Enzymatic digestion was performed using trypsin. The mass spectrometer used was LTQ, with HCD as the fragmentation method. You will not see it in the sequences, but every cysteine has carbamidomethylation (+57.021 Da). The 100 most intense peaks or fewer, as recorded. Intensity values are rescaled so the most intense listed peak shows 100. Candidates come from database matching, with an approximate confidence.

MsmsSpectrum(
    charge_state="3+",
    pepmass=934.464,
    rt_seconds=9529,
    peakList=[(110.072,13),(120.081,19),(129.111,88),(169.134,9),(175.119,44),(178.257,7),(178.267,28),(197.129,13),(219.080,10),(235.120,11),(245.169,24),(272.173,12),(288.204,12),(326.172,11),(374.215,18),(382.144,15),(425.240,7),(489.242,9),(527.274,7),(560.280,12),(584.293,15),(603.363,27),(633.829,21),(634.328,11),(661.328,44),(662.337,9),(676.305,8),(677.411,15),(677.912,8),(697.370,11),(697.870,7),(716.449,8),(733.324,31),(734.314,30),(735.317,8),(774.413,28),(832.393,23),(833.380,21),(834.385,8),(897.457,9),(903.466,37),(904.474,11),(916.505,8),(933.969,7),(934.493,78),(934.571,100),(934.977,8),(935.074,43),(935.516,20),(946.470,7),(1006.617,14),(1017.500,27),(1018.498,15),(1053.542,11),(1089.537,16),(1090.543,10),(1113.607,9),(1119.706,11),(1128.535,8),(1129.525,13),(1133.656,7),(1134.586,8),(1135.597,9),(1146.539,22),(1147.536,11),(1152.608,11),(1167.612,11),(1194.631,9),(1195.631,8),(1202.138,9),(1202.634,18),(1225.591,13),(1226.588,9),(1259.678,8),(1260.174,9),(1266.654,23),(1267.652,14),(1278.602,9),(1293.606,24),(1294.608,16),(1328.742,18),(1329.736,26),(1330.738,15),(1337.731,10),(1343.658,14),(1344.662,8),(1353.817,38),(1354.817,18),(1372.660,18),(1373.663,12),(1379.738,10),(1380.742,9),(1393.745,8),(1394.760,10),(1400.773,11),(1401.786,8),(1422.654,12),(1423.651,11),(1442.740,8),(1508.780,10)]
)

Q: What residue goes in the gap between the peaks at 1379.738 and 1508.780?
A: That is a gap of 129.042, so it matches glutamate (E) (residue mass 129.043).

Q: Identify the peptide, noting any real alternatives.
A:
1) VPVFIGHSESVNIEFENEITADQAR, 99%

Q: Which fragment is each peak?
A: 175.119 y(1) +R, 374.215 y(3) +QA, 489.242 y(4) +D, 560.280 y(5) +A, 661.328 y(6) +T, 774.413 y(7) +I, 1017.500 y(9) +NE, 1146.539 y(10) +E, 1293.606 y(11) +F, 1422.654 y(12) +E, 197.129 b(2) +VP, 1053.542 b(10), 527.274 b(10)²⁺, 1152.608 b(11) +V, 1266.654 b(12) +N, 633.829 b(12)²⁺, 1379.738 b(13) +I, 1508.780 b(14) +E, 1128.535 y(10)-H2O, 1129.525 y(10)-NH3, 169.134 a(2), 110.072 H immonium, 120.081 F immonium, 634.328 b(12)²⁺+i, 662.337 y(6)+i, 1018.498 y(9)+i, 1147.536 y(10)+i, 1267.652 b(12)+i, 1294.608 y(11)+i, 1380.742 b(13)+i, 1423.651 y(12)+i

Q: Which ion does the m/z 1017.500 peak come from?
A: m/z 1017.500 corresponds to y(9), i.e. the last 9 residues (NEITADQAR), charge 1+.

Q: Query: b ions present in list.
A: b2, b10, b11, b12, b13 and b14.